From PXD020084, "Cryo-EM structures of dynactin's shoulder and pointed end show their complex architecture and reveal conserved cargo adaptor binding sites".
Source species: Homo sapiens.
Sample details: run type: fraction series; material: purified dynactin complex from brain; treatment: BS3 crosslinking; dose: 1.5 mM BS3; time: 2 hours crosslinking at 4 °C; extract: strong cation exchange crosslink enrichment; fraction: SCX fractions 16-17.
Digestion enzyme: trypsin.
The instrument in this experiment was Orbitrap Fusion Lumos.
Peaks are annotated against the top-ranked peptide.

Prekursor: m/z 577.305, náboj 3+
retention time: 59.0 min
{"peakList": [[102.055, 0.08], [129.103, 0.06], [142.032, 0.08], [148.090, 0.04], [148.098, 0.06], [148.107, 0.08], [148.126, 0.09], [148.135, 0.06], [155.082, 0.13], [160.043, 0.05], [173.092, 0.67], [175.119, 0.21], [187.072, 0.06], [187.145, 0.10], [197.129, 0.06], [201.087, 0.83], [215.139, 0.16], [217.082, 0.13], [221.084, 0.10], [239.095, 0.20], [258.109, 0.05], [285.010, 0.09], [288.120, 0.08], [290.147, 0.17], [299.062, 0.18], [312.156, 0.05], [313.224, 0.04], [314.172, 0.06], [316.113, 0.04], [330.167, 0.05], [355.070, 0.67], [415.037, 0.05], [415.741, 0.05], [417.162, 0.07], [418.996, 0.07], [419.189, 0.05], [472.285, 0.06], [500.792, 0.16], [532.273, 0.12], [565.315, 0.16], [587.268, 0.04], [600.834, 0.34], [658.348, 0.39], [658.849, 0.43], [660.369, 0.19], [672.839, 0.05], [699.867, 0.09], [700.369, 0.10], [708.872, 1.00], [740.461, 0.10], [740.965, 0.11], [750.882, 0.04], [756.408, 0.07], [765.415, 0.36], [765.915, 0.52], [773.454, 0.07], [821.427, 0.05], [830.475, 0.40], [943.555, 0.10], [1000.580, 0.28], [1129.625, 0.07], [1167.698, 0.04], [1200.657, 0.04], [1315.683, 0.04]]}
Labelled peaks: 175.119 = y_1 | 290.147 = y_2 | 419.189 = y_3 | 532.273 = y_4 | 660.369 = y_5 | 773.454 = y_6 | 830.475 = y_7 | 415.741 = y_7^2+ | 943.555 = y_8 | 472.285 = y_8^2+ | 1000.580 = y_9 | 500.792 = y_9^2+ | 1129.625 = y_10 | 565.315 = y_10^2+ | 1200.657 = y_11 | 600.834 = y_11^2+ | 1315.683 = y_12 | 658.348 = y_12^2+ | 708.872 = y_13^2+ | 765.415 = y_14^2+ | 201.087 = b_2 | 314.172 = b_3 | 699.867 = y_13-H2O^2+ | 756.408 = y_14-H2O^2+ | 821.427 = y_15-NH3^2+ | 173.092 = a_2 | 187.072 = internal-DA | 187.145 = internal-IT-CO | 197.129 = internal-IT-H2O | 215.139 = internal-IT | 217.082 = internal-TD | 258.109 = internal-AEG | 288.120 = internal-TDA | 312.156 = internal-ITD-H2O | 316.113 = internal-DAE | 330.167 = internal-ITD | 417.162 = internal-TDAE | 102.055 = imm. E | 658.849 = y_12^2+ 13C | 700.369 = y_13-H2O^2+ 13C | 765.915 = y_14^2+ 13C
First choice: AEITDAEGLGLKLEDR
Certainty: 0.99
PTMs: none
Formula: C73H124N20O28
Monoisotopic mass: 1728.8894 Da
Cleavages seen: 14 of 15
Organism: Homo sapiens
Precursor neutral mass: 1728.893 Da
Order not shown by the fragments: A1-E2